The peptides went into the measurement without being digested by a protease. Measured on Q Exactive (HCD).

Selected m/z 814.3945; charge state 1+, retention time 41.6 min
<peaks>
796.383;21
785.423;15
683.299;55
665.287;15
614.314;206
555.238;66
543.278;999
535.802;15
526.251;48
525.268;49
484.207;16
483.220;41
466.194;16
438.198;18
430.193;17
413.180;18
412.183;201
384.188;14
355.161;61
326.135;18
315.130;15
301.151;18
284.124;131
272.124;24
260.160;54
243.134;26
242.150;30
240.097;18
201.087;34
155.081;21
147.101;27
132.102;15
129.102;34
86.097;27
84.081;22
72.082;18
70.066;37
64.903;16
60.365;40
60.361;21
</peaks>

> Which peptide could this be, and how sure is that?
1. AEAPGEQL: 98%

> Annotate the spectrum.
y5 (543.278); y6 (614.314); int. PGEQ (412.183); int. PGE (284.124); b6 (555.238); int. EAPG (355.161); b7 (683.299); y2 (260.160); y5-H2O (525.268); y5-NH3 (526.251); imm(P) (70.066); b2 (201.087); y2-H2O (242.150); imm(L/I) (86.097); b3 (272.124); int. PG (155.081); parent-H2O (796.383); int. GEQ (315.130); b7-H2O (665.287); y1 (132.102)

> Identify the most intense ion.
m/z 543.278 is y5: the last 5 residues (PGEQL), charge 1+.

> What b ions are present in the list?
b2, b3, b6 and b7.